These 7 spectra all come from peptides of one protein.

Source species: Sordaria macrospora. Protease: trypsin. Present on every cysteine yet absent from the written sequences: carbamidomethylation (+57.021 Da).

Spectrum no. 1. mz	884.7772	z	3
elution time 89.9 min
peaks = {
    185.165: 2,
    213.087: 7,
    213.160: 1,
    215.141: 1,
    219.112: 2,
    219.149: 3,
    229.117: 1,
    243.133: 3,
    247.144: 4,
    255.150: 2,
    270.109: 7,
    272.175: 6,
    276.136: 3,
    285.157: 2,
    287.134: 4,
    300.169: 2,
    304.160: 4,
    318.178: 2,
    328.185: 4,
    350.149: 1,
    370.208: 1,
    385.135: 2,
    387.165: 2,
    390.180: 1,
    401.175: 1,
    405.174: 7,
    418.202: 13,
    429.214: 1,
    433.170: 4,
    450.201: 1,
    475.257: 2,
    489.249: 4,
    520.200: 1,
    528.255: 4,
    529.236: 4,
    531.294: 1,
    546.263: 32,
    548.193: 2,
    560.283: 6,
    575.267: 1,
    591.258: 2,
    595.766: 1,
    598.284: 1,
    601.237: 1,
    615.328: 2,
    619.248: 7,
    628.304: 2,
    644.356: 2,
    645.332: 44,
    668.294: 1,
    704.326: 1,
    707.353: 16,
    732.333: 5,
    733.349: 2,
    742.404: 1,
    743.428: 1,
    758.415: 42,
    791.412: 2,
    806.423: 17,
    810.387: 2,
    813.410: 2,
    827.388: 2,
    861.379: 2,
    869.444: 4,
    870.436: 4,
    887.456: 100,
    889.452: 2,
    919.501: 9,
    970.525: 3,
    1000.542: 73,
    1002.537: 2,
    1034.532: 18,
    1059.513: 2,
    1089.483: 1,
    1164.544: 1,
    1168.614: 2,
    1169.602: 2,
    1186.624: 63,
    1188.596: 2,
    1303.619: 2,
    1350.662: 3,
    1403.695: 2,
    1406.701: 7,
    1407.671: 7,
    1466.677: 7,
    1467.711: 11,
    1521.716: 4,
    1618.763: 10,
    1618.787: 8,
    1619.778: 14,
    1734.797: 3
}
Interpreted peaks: 304.160 (y2 +ER), 418.202 (y3 +N), 546.263 (y4 +Q), 645.332 (y5 +V), 758.415 (y6 +L), 887.456 (y7 +E), 1000.542 (y8 +I), 1186.624 (y9 +W), 1406.701 (y11 +GY), 1521.716 (y12 +D), 1618.787 (y13 +P), 276.136 (b2 +M[Oxidation]K), 390.180 (b3 +N), 489.249 (b4 +V), 560.283 (b5 +A), 707.353 (b6 +F), 806.423 (b7 +V), 919.501 (b8 +L), 1034.532 (b9 +D), 1303.619 (b12 +PDG), 287.134 (y2-NH3), 401.175 (y3-NH3), 528.255 (y4-H2O), 529.236 (y4-NH3), 628.304 (y5-NH3), 869.444 (y7-H2O), 870.436 (y7-NH3), 1168.614 (y9-H2O), 1169.602 (y9-NH3), 185.165 (int VL-CO), 213.087 (int DP), 213.160 (int VL), 215.141 (int IE-CO), 219.112 (int AF), 219.149 (int FV-CO), 229.117 (int LD), 243.133 (int IE), 247.144 (int FV), 270.109 (int PDG), 272.175 (int WI-CO), 285.157 (int NVA), 300.169 (int WI), 318.178 (int VAF), 328.185 (int VLD), 350.149 (int YW), 385.135 (int DPDG), 429.214 (int WIE), 433.170 (int PDGY), 475.257 (int FVLD), 619.248 (int PDGYW), 732.333 (int PDGYWI), 1619.778 (y13 iso1)
Top hit: M[Oxidation]KNVAFVLDPDGYWIELVQNER (prob. 0.99)

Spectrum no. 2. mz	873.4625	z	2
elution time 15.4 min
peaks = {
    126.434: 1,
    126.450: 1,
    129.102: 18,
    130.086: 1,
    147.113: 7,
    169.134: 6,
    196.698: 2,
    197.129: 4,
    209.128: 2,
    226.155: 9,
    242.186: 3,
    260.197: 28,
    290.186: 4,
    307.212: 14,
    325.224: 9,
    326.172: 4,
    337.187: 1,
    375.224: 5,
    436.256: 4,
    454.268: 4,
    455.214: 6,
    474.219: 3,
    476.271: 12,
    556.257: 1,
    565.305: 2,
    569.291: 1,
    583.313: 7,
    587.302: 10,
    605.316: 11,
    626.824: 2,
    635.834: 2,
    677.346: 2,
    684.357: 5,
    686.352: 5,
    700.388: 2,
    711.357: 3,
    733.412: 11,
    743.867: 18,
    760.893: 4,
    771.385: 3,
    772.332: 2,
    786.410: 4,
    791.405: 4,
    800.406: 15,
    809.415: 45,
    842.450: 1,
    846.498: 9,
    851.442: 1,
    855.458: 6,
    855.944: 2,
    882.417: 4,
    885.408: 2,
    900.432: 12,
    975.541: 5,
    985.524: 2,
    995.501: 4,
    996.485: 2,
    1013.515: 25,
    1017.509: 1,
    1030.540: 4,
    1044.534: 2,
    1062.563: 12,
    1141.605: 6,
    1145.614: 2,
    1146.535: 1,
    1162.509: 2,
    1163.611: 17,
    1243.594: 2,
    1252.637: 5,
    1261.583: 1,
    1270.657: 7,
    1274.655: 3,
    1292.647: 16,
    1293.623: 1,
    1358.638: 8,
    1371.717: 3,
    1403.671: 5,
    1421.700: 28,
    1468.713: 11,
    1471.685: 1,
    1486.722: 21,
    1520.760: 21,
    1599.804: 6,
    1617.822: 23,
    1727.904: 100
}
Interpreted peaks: 147.113 (y1 +K), 260.197 (y2 +L), 375.224 (y3 +D), 476.271 (y4 +T), 605.316 (y5 +E), 733.412 (y6 +K), 846.498 (y7 +I), 975.541 (y8 +E), 1062.563 (y9 +S), 1163.611 (y10 +T), 1292.647 (y11 +E), 1421.700 (y12 +E), 711.357 (y12++), 1520.760 (y13 +V), 760.893 (y13++), 1617.822 (y14 +P), 809.415 (y14++), 226.155 (b2 +KP), 325.224 (b3 +V), 454.268 (b4 +E), 583.313 (b5 +E), 684.357 (b6 +T), 771.385 (b7 +S), 900.432 (b8 +E), 1013.515 (b9 +I), 1141.605 (b10 +K), 1270.657 (b11 +E), 635.834 (b11++), 1371.717 (b12 +T), 686.352 (b12++), 1486.722 (b13 +D), 743.867 (b13++), 1599.804 (b14 +L), 800.406 (b14++), 129.102 (y1-H2O), 130.086 (y1-NH3), 242.186 (y2-H2O), 587.302 (y5-H2O), 1145.614 (y10-H2O), 1274.655 (y11-H2O), 1403.671 (y12-H2O), 209.128 (b2-NH3), 307.212 (b3-H2O), 436.256 (b4-H2O), 565.305 (b5-H2O), 882.417 (b8-H2O), 995.501 (b9-H2O), 996.485 (b9-NH3), 1252.637 (b11-H2O), 626.824 (b11-H2O++), 677.346 (b12-H2O++), 1468.713 (b13-H2O), 791.405 (b14-H2O++), 985.524 (a9), 169.134 (int PV-CO), 197.129 (int PV), 326.172 (int PVE), 455.214 (int PVEE), 474.219 (int KETD)
Top hit: KPVEETSEIKETDLK (prob. 0.99)

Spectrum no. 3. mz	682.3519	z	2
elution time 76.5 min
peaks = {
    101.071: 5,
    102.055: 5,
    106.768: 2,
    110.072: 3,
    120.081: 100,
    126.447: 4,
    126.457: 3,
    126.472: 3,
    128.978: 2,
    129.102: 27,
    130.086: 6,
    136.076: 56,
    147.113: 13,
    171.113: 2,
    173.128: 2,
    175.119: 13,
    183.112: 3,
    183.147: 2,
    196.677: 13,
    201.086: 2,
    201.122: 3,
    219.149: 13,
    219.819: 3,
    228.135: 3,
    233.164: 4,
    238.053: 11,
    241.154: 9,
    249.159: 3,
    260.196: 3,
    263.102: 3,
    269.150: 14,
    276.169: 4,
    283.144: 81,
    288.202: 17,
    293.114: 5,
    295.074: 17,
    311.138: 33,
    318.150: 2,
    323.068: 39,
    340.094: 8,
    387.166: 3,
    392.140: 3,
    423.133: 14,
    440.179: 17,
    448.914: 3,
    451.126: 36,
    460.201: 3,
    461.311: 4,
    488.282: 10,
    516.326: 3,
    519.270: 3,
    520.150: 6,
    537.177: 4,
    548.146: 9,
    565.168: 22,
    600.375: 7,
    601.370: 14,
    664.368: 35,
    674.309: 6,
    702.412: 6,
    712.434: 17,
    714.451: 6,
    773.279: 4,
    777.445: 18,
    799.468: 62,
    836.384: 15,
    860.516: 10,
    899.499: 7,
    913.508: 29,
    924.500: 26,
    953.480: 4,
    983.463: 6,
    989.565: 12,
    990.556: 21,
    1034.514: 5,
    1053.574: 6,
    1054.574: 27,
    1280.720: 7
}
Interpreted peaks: 147.113 (y1 +K), 260.196 (y2 +L), 664.368 (y6), 777.445 (y7 +L), 311.138 (b2 +FY), 440.179 (b3 +E), 129.102 (y1-H2O), 130.086 (y1-NH3), 860.516 (y8-CH4SO), 989.565 (y9-CH4SO), 283.144 (a2), 318.150 (int LGM[Oxidation]), 102.055 (immonium E), 120.081 (immonium F), 136.076 (immonium Y)
Top hit: FYEFLGM[Oxidation]SLLK (prob. 0.99)

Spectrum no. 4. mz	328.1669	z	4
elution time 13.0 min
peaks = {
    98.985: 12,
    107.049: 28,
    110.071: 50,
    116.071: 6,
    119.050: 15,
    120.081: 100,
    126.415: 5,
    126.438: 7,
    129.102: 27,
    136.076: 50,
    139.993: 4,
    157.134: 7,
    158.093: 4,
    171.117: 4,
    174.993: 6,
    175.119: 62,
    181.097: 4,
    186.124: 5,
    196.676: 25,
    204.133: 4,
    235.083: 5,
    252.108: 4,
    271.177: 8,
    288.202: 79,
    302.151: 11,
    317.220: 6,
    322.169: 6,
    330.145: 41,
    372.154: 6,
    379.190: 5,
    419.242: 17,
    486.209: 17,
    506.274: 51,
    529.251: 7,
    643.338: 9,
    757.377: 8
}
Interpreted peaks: 175.119 (y1 +R), 288.202 (y2 +I), 419.242 (y3 +M), 506.274 (y4 +S), 643.338 (y5 +H), 322.169 (y5++), 757.377 (y6 +N), 379.190 (y6++), 302.151 (y7+++ +F), 158.093 (y1-NH3), 271.177 (y2-NH3), 252.108 (int NH), 486.209 (int FNHS), 110.071 (immonium H), 120.081 (immonium F), 136.076 (immonium Y)
Top hit: NYKFNHSMIR (prob. 0.99)

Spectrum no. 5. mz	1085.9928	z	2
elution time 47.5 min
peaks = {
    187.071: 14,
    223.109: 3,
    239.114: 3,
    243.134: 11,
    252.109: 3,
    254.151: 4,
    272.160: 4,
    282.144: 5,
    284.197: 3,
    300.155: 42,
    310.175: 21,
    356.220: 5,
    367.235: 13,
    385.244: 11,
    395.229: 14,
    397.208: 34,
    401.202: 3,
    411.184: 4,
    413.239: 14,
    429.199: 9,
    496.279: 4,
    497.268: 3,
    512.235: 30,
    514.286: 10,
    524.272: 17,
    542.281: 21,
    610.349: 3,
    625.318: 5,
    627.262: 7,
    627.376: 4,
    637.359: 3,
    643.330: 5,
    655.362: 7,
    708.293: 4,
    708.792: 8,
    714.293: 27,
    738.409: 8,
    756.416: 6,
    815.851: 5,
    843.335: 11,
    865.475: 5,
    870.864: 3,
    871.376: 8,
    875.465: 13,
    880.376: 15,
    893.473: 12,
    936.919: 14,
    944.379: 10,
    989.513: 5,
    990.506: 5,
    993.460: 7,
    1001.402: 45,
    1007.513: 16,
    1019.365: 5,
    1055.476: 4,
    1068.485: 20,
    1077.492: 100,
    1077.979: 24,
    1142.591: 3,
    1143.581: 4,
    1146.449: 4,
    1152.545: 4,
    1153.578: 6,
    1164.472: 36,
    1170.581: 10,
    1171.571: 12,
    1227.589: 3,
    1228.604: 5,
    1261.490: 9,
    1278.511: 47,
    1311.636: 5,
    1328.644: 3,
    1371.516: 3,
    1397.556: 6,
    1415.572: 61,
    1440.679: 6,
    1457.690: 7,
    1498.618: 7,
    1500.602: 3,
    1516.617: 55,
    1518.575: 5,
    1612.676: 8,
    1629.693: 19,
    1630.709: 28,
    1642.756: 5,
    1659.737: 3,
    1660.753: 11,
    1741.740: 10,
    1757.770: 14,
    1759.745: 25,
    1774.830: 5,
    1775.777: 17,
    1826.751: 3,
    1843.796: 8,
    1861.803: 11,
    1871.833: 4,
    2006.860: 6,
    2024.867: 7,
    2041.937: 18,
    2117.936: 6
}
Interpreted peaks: 310.175 (y2 +YK), 397.208 (y3 +S), 512.235 (y4 +D), 627.262 (y5 +D), 714.293 (y6 +S), 843.335 (y7 +E), 944.379 (y8 +T), 1001.402 (y9 +G), 1164.472 (y10 +Y), 1278.511 (y11 +N), 1415.572 (y12 +H), 708.293 (y12++), 1516.617 (y13 +T), 1629.693 (y14 +L), 1871.833 (y16 +IE), 2041.937 (y18 +GL), 187.071 (b2 +EG), 300.155 (b3 +L), 413.239 (b4 +I), 542.281 (b5 +E), 655.362 (b6 +L), 756.416 (b7 +T), 893.473 (b8 +H), 1007.513 (b9 +N), 1170.581 (b10 +Y), 1227.589 (b11 +G), 1328.644 (b12 +T), 1457.690 (b13 +E), 1659.737 (b15 +SD), 1861.803 (b17 +DS), 2024.867 (b18 +Y), 1146.449 (y10-H2O), 1261.490 (y11-NH3), 1397.556 (y12-H2O), 1498.618 (y13-H2O), 1612.676 (y14-NH3), 870.864 (y15-H2O++), 282.144 (b3-H2O), 395.229 (b4-H2O), 524.272 (b5-H2O), 637.359 (b6-H2O), 738.409 (b7-H2O), 875.465 (b8-H2O), 989.513 (b9-H2O), 1843.796 (b17-H2O), 2006.860 (b18-H2O), 272.160 (a3), 385.244 (a4), 514.286 (a5), 865.475 (a8), 239.114 (int TH), 243.134 (int IE), 252.109 (int HN), 284.197 (int GLI), 356.220 (int LIE), 1630.709 (y14 iso1)
Top hit: EGLIELTHNYGTESDDSYK (prob. 0.99)

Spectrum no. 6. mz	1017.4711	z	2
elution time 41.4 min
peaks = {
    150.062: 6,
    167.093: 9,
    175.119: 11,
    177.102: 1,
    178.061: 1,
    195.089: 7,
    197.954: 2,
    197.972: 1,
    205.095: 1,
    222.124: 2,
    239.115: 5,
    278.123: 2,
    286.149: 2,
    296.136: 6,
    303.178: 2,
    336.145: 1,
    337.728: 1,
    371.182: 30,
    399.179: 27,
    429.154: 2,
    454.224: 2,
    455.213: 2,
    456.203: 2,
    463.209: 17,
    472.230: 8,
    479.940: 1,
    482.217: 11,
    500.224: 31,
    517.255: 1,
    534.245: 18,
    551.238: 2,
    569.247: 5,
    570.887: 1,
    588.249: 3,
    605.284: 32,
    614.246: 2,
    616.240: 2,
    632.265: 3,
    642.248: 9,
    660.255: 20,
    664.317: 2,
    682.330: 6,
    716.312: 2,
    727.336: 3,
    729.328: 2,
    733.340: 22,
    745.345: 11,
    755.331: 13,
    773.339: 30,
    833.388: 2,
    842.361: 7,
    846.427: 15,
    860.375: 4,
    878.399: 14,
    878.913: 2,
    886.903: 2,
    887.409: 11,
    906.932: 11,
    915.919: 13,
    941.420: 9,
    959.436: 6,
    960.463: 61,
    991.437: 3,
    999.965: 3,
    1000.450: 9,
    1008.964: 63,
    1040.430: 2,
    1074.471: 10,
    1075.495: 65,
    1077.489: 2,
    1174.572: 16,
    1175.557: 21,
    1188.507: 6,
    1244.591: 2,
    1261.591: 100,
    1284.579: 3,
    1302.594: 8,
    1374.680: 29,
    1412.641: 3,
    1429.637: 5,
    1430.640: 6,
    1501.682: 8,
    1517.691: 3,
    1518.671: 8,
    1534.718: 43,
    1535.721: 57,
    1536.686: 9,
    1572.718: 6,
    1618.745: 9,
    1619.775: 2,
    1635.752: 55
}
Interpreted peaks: 175.119 (y1 +R), 303.178 (y2 +Q), 463.209 (y3 +C), 534.245 (y4 +A), 605.284 (y5 +A), 733.340 (y6 +Q), 846.427 (y7 +L), 960.463 (y8 +N), 1075.495 (y9 +D), 1174.572 (y10 +V), 1261.591 (y11 +S), 1374.680 (y12 +I), 1534.718 (y13 +C), 1635.752 (y14 +T), 886.903 (y15++ +H), 205.095 (b2 +GF), 399.179 (b4 +GH), 500.224 (b5 +T), 660.255 (b6 +C), 773.339 (b7 +I), 860.375 (b8 +S), 959.436 (b9 +V), 1074.471 (b10 +D), 1188.507 (b11 +N), 1429.637 (b13 +LQ), 286.149 (y2-NH3), 588.249 (y5-NH3), 716.312 (y6-NH3), 1244.591 (y11-NH3), 1517.691 (y13-NH3), 1618.745 (y14-NH3), 878.399 (y15-NH3++), 482.217 (b5-H2O), 642.248 (b6-H2O), 755.331 (b7-H2O), 842.361 (b8-H2O), 941.420 (b9-H2O), 1284.579 (b12-NH3), 1412.641 (b13-NH3), 177.102 (a2), 371.182 (a4), 472.230 (a5), 745.345 (a7), 1008.964 (precursor-NH3++), 167.093 (int GH-CO), 195.089 (int GH), 239.115 (int HT), 278.123 (int GHT-H2O), 296.136 (int GHT), 1430.640 (b13 iso1), 1535.721 (y13 iso1)
Top hit: GFGHTCISVDNLQAACQR (prob. 0.99)

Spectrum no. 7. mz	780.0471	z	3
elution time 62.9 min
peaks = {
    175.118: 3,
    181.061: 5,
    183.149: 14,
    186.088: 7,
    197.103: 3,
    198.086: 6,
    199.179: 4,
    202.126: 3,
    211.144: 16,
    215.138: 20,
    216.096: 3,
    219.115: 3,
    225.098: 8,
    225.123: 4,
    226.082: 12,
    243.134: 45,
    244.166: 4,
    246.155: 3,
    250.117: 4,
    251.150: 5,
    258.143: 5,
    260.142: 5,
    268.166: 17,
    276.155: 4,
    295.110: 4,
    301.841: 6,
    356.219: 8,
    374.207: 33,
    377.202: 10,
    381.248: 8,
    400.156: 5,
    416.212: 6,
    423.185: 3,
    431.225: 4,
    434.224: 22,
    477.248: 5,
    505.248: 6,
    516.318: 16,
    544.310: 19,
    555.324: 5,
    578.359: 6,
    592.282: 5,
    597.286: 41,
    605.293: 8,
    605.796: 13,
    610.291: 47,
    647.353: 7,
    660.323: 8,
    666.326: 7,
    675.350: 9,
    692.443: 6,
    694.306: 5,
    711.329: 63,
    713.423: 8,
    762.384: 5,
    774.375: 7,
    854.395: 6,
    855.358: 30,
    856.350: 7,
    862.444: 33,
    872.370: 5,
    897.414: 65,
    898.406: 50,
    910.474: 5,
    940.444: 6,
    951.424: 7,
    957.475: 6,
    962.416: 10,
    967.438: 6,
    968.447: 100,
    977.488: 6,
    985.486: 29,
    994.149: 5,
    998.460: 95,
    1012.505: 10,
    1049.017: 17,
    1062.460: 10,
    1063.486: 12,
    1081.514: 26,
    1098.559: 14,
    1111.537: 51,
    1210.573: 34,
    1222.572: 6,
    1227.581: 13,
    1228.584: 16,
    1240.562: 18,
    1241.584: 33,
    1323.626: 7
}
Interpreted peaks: 276.155 (y2 +EK), 377.202 (y3 +T), 434.224 (y4 +G), 597.286 (y5 +Y), 711.329 (y6 +N), 897.414 (y7 +W), 998.460 (y8 +T), 1111.537 (y9 +L), 1240.562 (y10 +E), 762.384 (y13++ +GLL), 872.370 (b8), 985.486 (b9 +L), 1098.559 (b10 +L), 1227.581 (b11 +E), 258.143 (y2-H2O), 416.212 (y4-H2O), 694.306 (y6-NH3), 1222.572 (y10-H2O), 225.098 (b2-H2O), 226.082 (b2-NH3), 855.358 (b8-NH3), 968.447 (b9-NH3), 1081.514 (b10-NH3), 1210.573 (b11-NH3), 605.293 (b11-H2O++), 605.796 (b11-NH3++), 957.475 (a9), 774.375 (precursor-NH3+++), 198.086 (int NT-H2O), 215.138 (int LT), 216.096 (int NT), 225.123 (int LE-H2O), 243.134 (int LE), 356.219 (int LLE), 1228.584 (b11 iso1)
Top hit: QNTADREGLLELTWNYGTEK (prob. 0.99)

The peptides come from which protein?
Lactoylglutathione lyase (SMACR_03451, A0A8S8ZWS3).

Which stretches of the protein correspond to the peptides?
NYKFNHSMIR (46-55), FYEFLGMSLLK (65-75), EGLIELTHNYGTESDDSYK (108-126), GFGHTCISVDNLQAACQR (137-154), KPVEETSEIKETDLK (191-205), QNTADREGLLELTWNYGTEK (257-276), MKNVAFVLDPDGYWIELVQNER (325-346).

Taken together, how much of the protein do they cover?
115 of 353 residues, which is 33%.